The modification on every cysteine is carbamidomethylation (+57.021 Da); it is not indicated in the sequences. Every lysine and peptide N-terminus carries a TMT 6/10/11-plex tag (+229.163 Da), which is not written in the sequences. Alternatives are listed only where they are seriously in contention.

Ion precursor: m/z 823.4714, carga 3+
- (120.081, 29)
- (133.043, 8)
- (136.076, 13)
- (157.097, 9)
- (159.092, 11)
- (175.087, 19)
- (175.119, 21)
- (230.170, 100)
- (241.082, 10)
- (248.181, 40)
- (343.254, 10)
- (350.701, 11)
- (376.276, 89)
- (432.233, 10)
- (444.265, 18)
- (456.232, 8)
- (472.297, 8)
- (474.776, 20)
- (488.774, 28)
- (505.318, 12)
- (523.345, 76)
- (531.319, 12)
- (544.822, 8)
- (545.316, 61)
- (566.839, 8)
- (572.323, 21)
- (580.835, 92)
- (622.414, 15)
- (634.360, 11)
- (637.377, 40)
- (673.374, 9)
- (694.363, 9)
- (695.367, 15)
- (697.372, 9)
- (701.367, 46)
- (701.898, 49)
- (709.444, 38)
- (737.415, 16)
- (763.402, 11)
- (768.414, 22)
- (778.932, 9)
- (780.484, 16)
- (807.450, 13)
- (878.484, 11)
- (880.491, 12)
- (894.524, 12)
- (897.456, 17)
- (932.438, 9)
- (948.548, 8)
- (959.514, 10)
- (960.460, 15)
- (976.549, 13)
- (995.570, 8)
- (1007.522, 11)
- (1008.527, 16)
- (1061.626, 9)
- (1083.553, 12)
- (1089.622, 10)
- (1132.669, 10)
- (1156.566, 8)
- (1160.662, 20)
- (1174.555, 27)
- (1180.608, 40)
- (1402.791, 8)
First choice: ARNEYLLALEATNASVFK (very high, 99%)
Monoisotopic mass: 2467.3841 Da; Precursor error: +3.4 ppm; Share of listed intensity explained: 60%; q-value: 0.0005; Precursor neutral mass: 2467.392 Da; Order taken from the database: A1-E4
Annotation:
376.276 → y1
523.345 → y2
622.414 → y3
709.444 → y4
780.484 → y5
894.524 → y6
995.570 → y7
350.701 → b4^2
432.233 → b5^2
976.549 → b6
488.774 → b6^2
1089.622 → b7
545.316 → b7^2
1160.662 → b8
580.835 → b8^2
637.377 → b9^2
1402.791 → b10
701.898 → b10^2
737.415 → b11^2
959.514 → b6-NH3
572.323 → b8-NH3^2
778.932 → b12-H2O^2
948.548 → a6
1061.626 → a7
1132.669 → a8
120.081 → imm. F
136.076 → imm. Y
230.170 → intact tag
Further peaks fit a co-eluting peptide: ETFSLAEFCEEEEEEK, charge 3, m/z 822.05; its peaks: y2 505.318, y3 634.360, b4 694.363, y4 763.402, b5 807.450, b6 878.484, b7 1007.522

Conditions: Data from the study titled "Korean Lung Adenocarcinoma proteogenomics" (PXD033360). Taxon: Homo sapiens. Conditions of this sample: material: lung tissue; clinical group: never-smoker lung adenocarcinoma without EGFR or ALK alteration; extract: tryptic peptides, high-pH reversed-phase fraction, global proteome; fraction: 7. Protease: trypsin. Measured on Q Exactive (HCD).